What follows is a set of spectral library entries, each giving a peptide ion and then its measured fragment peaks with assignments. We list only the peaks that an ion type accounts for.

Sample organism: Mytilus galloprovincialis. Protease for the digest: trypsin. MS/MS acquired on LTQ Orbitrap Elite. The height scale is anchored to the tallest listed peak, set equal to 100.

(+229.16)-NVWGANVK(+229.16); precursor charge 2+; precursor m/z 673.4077
159.093: 7 = Imm-W
230.172: 100 = cleaved tag
243.110: 5 = int GAN
315.147: 3 = int WGA
316.221: 26 = a1
342.179: 2 = int GANV
344.216: 90 = b1
376.279: 32 = y1
415.290: 40 = a2
429.190: 3 = int WGAN
443.285: 41 = b2
475.348: 13 = y2
572.364: 2 = y3-NH3
589.392: 15 = y3
601.371: 10 = a3
629.366: 16 = b3
660.430: 10 = y4
669.359: 1 = b4-NH3
686.388: 22 = b4
717.451: 28 = y5
729.430: 7 = a5
757.425: 12 = b5
843.472: 6 = a6
871.470: 20 = b6
886.506: 3 = y6-NH3
903.531: 20 = y6
942.545: 3 = a7
970.537: 4 = b7
1002.600: 6 = y7
1345.810: 18 = p
Confidence: very high